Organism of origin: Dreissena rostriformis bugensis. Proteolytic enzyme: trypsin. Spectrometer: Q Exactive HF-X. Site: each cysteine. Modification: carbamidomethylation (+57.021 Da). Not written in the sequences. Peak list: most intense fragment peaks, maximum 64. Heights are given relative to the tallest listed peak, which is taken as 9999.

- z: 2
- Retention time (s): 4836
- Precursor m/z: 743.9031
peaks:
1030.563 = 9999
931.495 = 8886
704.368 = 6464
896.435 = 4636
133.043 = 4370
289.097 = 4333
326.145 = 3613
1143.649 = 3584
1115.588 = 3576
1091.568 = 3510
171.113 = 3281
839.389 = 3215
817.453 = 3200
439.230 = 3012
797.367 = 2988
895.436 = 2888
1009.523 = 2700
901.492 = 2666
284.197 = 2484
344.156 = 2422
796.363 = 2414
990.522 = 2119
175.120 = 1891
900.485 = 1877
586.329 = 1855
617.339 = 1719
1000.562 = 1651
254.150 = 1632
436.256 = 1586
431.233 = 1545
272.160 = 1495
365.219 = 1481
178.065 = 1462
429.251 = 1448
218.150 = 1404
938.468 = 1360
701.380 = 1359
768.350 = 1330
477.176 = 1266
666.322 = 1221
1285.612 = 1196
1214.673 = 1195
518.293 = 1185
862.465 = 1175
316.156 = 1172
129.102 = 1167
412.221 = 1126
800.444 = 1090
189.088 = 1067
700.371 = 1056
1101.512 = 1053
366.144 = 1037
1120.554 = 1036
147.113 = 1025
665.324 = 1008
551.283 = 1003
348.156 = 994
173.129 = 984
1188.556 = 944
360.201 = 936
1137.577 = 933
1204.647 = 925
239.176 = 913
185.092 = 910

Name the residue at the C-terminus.
R, arginine.

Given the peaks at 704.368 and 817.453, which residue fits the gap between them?
Gap: 113.085 | Match: leucine or isoleucine (L/I) | Residue mass: 113.084

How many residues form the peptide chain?
16 residues in total.

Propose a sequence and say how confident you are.
GTGGAIVNISSVAGQR (very strong)

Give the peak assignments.
175.120: y1 | 284.197: int AIV | 326.145: b5-H2O | 344.156: b5 | 360.201: y3 | 431.233: y4 | 439.230: b6-H2O | 617.339: y6 | 704.368: y7 | 817.453: y8 | 931.495: y9 | 1030.563: y10 | 1143.649: y11 | 1214.673: y12
Apparently also in the isolation window: VATVDVTVNPGLSGR, charge 2, m/z 742.91; its peaks: 171.113: b2 | 272.160: b3 | 586.329: y6 | 700.371: y7 | 900.485: y9